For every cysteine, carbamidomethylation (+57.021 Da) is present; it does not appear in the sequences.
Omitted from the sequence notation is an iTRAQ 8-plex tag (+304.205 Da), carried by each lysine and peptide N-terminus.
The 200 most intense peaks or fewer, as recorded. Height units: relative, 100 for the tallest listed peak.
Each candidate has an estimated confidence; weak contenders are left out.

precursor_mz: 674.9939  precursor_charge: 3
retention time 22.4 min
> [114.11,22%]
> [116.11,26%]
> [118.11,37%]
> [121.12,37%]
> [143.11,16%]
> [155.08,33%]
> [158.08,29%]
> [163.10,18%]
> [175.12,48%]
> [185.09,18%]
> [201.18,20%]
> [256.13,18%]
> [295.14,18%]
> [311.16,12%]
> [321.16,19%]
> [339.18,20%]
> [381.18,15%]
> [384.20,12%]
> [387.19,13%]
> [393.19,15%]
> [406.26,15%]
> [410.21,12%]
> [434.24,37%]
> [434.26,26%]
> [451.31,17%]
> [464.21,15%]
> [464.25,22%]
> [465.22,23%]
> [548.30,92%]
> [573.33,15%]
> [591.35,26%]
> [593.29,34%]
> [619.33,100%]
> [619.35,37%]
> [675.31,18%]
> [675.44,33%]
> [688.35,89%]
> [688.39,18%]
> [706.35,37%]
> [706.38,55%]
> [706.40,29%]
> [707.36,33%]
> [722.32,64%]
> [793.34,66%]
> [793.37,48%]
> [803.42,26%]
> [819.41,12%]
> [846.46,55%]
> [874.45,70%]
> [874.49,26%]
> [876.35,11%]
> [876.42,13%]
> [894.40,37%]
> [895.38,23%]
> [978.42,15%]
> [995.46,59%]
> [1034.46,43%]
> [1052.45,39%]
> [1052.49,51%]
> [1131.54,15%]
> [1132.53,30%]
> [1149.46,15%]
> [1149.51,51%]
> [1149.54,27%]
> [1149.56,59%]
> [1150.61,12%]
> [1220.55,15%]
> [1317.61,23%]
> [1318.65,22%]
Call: ENASPAPGTTAEEAMSR
Reliability: very high, 99%
PTMs: only the fixed ones | Chemical formula: C75[13C]7H135N24[15N]O32S | Theoretical neutral mass: 2021.9631 Da | Share of listed intensity explained: 52% | Cleavages seen: 12 of 16 | From protein: Large proline-rich protein BAG6 (BAG6, A0ABI7ZFA7) | Residues: 1002-1018 | Precursor neutral mass: 2021.960 Da
Interpreted peaks:
y1 +R	175.12
y3 +MS	393.19
y6 +EEA	722.32
y7 +A	793.34
y8 +T	894.40
y9 +T	995.46
y10 +G	1052.45
y11 +P	1149.51
y12 +A	1220.55
y13 +P	1317.61
b2 +EN	548.30
b3 +A	619.33
b4 +S	706.38
b5 +P	803.42
b6 +A	874.45
y9-NH3	978.42
y10-H2O	1034.46
b4-H2O	688.35
a1	406.26
a3	591.35
a6	846.46
reporter ion	114.11
reporter ion	116.11
reporter ion	118.11
reporter ion	121.12

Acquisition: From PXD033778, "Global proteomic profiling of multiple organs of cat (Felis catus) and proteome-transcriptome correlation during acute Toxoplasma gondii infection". Sample origin: Felis catus. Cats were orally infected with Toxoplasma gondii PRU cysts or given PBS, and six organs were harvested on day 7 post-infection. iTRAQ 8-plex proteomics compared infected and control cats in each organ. Sample conditions: time: 7 days post-infection. enzyme=trypsin. Measurements were performed with TripleTOF 5600 as the instrument.